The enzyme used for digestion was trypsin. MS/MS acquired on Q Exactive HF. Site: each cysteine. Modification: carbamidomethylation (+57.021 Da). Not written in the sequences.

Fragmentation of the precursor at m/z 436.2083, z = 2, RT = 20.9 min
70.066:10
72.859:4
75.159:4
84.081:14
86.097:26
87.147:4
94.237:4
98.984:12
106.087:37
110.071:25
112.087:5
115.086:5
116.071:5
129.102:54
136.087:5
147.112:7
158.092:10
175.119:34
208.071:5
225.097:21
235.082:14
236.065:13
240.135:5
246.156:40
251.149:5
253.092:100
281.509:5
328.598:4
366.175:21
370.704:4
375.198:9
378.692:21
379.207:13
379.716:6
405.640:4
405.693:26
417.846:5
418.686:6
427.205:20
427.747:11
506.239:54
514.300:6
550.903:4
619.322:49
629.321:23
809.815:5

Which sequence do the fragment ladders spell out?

For the precursor at m/z 436.2083 in charge state 2+, the neutral mass is 870.402 Da.

y ions read from the C-terminal end; the starting point is water plus a proton (19.018):
y1 175.119: +156.101 = R
y2 246.156: +71.037 = A
y3 375.198: +129.042 = E
y4 506.239: +131.041 = M
y5 619.322: +113.083 = L/I
Spacing between the final y ion and MH+: 252.09 = possibly D + H (order not shown)

The b series goes from the N-terminus, and its starting value is a proton (1.007):
b2 253.092: +252.085 = possibly D + H (order not shown)
b3 366.175: +113.083 = L/I

So far the sequence reads <gap 252.085>LMEAR, with masses in place of the unread parts. Mass does not tell L from I, so L stands for either.

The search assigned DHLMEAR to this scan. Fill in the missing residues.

Gap 252.085 -> DH (252.086)
Whole peptide: calculated 870.402 Da, measured 870.402.

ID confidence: 99%
Fragment matches: [(86.10, "L/I immonium"), (110.07, "H immonium"), (112.09, "R-NH3 immonium"), (158.09, "y1-NH3+"), (175.12, "y1+"), (225.10, "a2+"), (235.08, "b2-H2O+"), (246.16, "y2+"), (251.15, "HL internal"), (253.09, "b2+"), (366.18, "b3+"), (375.20, "y3+"), (378.69, "y6++"), (427.21, "precursor-H2O++"), (506.24, "y4+"), (619.32, "y5+")]